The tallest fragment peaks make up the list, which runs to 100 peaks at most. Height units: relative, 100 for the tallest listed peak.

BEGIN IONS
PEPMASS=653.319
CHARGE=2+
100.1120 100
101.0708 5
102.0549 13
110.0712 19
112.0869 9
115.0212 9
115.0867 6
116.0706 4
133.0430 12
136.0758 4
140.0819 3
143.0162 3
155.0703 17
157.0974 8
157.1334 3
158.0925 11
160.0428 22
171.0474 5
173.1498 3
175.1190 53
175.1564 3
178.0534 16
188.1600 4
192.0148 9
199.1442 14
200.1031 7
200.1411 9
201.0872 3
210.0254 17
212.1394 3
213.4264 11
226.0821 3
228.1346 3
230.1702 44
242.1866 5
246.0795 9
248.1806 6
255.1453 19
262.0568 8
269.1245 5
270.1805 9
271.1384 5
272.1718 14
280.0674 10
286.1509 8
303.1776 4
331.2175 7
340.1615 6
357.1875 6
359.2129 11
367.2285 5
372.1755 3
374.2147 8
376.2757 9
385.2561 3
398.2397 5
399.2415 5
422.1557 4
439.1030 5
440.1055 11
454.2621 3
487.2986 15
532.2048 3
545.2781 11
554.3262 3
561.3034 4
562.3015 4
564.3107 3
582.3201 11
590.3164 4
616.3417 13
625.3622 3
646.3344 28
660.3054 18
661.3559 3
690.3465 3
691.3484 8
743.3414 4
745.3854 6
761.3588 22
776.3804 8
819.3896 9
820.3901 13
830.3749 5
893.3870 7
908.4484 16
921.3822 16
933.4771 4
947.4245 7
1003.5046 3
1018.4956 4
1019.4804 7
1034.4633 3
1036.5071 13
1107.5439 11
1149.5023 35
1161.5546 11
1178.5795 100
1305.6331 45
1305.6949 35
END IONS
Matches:
- (tmt)-EADDTC(cam)IPR, probability 0.99
Molecular formula: C50[13C]4H89N14[15N]O20S
Theoretical neutral mass: 1304.6234 Da
Bonds covered: 7 of 8
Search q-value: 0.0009
From protein: Telomerase protein component 1 (TEP1, Q99973)
Location: 2270-2278
Peak assignments: 175.1190 [y1], 272.1718 [y2], 385.2561 [y3], 646.3344 [y5], 947.4245 [y8], 359.2129 [b1], 545.2781 [b3], 660.3054 [b4], 761.3588 [b5], 921.3822 [b6], 1034.4633 [b7], 158.0925 [y1-NH3], 255.1453 [y2-NH3], 372.1755 [y6-H2O++], 743.3414 [b5-H2O], 331.2175 [a1], 893.3870 [a6], 1305.6331 [p], 102.0549 [E immonium], 112.0869 [R-NH3 immonium], 133.0430 [C(cam) immonium], 230.1702 [intact tag]

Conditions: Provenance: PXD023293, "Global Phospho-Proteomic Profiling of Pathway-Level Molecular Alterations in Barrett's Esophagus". The sample material stems from Homo sapiens. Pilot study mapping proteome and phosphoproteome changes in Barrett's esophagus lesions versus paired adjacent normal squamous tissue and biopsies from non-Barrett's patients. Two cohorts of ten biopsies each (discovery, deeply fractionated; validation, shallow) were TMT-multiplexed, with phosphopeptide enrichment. Sample details: material: esophageal biopsy; multiplexed: Barrett's esophagus, paired adjacent normal and non-Barrett's control biopsies. The proteins were cleaved with trypsin. Which instrument? Q Exactive HF-X. These are deconvoluted peaks, so an ion of higher charge, the precursor included, can appear at its 1+ m/z.